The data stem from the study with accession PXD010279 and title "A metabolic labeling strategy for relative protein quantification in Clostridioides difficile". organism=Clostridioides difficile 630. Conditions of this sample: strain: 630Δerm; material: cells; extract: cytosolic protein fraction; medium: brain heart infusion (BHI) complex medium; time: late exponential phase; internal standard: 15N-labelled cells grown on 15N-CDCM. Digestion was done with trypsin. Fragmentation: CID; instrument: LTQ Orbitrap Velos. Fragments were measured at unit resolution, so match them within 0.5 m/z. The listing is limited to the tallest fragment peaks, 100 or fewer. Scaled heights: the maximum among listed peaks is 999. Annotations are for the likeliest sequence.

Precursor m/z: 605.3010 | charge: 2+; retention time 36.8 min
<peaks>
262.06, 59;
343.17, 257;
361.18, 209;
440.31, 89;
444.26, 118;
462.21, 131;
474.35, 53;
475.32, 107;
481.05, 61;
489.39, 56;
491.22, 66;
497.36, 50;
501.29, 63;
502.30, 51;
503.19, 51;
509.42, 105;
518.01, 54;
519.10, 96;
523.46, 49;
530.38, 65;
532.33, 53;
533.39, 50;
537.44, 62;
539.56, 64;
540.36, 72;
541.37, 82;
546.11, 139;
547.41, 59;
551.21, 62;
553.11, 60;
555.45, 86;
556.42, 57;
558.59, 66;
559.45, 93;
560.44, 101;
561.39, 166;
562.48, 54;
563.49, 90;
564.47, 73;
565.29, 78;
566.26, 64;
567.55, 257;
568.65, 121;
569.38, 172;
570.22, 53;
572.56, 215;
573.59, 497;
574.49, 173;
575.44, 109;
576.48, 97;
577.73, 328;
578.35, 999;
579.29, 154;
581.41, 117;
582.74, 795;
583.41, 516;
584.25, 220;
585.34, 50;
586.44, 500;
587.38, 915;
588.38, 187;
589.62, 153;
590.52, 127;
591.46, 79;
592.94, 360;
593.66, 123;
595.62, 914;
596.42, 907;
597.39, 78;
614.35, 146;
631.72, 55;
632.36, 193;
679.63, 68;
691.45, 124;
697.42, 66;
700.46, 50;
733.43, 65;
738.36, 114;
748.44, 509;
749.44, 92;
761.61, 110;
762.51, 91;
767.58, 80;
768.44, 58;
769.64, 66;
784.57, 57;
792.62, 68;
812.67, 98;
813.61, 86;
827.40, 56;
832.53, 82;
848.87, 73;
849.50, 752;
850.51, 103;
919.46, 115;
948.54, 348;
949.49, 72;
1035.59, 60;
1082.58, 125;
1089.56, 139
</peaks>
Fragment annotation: 578.35 y6, 691.45 y7 +I, 748.44 y8 +G, 849.50 y9 +T, 948.54 y10 +V, 1035.59 y11 +S, 262.06 b2 +C[+71.0371]S, 361.18 b3 +V, 462.21 b4 +T, 632.36 b6 +GI, 949.49 b9 +PYG, 343.17 b3-H2O, 444.26 b4-H2O, 501.29 b5-H2O, 614.35 b6-H2O, 491.22 a5, 579.29 y6 M+1, 749.44 y8 M+1, 850.51 y9 M+1
Peptide candidates:
#1 C[+71.0371]SVTGIPYGGGK 0.99
Modifications: propionamide on C1; Calculated monoisotopic mass: 1208.5860 Da; Matched intensity: 27%; Backbone bonds with an ion: 7 of 11; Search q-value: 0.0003; Neutral mass: 1208.587 Da; Order not fixed by the main ion series: P7-G9, G10-K12